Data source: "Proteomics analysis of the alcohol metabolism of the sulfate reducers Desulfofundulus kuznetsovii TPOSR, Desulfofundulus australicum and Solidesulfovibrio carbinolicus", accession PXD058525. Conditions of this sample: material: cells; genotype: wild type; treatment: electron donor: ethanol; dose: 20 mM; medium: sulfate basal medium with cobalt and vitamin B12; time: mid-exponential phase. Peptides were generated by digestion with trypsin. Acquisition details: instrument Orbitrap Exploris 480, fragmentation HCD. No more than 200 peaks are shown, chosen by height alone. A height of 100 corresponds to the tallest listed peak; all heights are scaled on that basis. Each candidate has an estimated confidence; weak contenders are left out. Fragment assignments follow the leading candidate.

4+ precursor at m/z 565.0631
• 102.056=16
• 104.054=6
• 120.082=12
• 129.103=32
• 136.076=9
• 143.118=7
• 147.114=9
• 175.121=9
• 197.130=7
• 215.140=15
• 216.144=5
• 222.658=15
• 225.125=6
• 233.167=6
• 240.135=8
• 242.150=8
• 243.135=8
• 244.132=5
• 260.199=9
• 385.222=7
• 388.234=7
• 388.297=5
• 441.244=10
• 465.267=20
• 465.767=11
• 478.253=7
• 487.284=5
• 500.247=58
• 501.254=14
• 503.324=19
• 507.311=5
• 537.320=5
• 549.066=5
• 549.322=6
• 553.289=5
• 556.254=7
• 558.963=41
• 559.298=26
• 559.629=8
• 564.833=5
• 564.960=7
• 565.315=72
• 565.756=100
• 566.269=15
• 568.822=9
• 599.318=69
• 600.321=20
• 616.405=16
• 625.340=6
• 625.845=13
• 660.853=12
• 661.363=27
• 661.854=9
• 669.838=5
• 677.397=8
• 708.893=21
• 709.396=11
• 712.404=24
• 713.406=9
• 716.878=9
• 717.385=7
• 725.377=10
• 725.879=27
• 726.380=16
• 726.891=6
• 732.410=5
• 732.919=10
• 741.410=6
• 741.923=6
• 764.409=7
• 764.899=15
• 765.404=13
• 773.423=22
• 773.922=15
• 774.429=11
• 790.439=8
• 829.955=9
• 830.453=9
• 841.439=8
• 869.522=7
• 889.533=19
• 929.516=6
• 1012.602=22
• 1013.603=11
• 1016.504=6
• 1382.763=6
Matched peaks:
immonium E 102.056
immonium M 104.054
y1-18 129.103
y1 147.114
y2 260.199
b3 385.222
y3 388.297
b4 500.247
b4 isotope 501.254
y4 503.324
p-64^4+ 549.066
b5 599.318
b5 isotope 600.321
y5 616.405
y12^2+ 708.893
y12^2+ isotope 709.396
b6 712.404
b6 isotope 713.406
y13-18^2+ 764.409
y13-17^2+ 764.899
y13-17^2+ isotope 765.404
y13^2+ 773.423
y13^2+ isotope 773.922
y13^2+ 2nd isotope 774.429
y14^2+ 829.955
y14^2+ isotope 830.453
b7 841.439
y9 1012.602
y9 isotope 1013.603
Possible peptides:
1) RIDDVLEM[+15.9949]EKPEGLIDKLK, 99%
Precursor mass error: +8.7 ppm | Share of listed intensity explained: 40% | Cleavages seen: 11 of 18 | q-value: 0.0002 | Neutral mass: 2256.223 Da